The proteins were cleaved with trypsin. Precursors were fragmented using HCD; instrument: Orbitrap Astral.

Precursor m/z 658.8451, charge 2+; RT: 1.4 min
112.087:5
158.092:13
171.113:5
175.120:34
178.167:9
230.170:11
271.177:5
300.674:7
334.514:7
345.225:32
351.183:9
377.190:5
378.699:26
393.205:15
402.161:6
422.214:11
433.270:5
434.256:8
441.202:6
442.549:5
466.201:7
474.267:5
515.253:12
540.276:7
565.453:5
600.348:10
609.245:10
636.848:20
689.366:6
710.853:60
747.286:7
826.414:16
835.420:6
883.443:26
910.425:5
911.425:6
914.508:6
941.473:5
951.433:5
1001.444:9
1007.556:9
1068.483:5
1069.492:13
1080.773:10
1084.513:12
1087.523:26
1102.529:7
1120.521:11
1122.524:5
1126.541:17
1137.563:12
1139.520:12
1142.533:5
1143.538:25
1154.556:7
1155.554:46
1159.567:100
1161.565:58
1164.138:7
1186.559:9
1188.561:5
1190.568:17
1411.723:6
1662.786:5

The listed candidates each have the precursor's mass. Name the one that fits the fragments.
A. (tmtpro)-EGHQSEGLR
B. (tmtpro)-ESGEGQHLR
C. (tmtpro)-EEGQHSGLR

Choice A ((tmtpro)-EGHQSEGLR). The b and y ions that match come to 10 for A, 4 for B and 5 for C.

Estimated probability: 99%
Peak identities:
y1 175.120
y3 345.225
y4 474.267
y6 689.366
y7 826.414
y8 883.443
b1 434.256
b4^2 378.699
b5^2 422.214
b7^2 515.253
y1-17 158.092
y2-17 271.177
a3 600.348
internal QSEG 402.161
Imm-R-17 112.087